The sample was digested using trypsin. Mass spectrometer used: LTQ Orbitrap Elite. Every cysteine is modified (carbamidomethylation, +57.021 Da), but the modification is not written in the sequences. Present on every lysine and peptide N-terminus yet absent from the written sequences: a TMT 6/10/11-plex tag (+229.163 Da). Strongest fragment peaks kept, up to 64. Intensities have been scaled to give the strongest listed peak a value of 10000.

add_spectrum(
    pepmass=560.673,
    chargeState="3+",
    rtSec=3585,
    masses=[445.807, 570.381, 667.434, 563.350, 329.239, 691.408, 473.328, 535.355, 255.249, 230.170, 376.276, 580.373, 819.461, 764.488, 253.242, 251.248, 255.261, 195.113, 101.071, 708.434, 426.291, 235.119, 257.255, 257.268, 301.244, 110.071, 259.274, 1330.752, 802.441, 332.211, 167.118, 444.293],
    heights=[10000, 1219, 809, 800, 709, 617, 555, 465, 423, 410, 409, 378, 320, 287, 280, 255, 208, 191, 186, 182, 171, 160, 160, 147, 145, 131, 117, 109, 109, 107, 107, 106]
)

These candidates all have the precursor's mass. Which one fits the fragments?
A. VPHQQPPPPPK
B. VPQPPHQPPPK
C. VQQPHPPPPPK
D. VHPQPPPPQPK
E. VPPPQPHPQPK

Answer: A (VPHQQPPPPPK). b and y ions with a match: 10 for A, 6 for B, 7 for C, 5 for D and 4 for E.

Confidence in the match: 99%
Annotated peaks:
101.071  immonium Q
110.071  immonium H
230.170  cleaved tag
301.244  a1+
329.239  b1+
376.276  y1+
426.291  b2+
473.328  y2+
535.355  a3+
563.350  b3+
570.381  y3+
667.434  y4+
691.408  b4+
764.488  y5+
802.441  b5-NH3+
819.461  b5+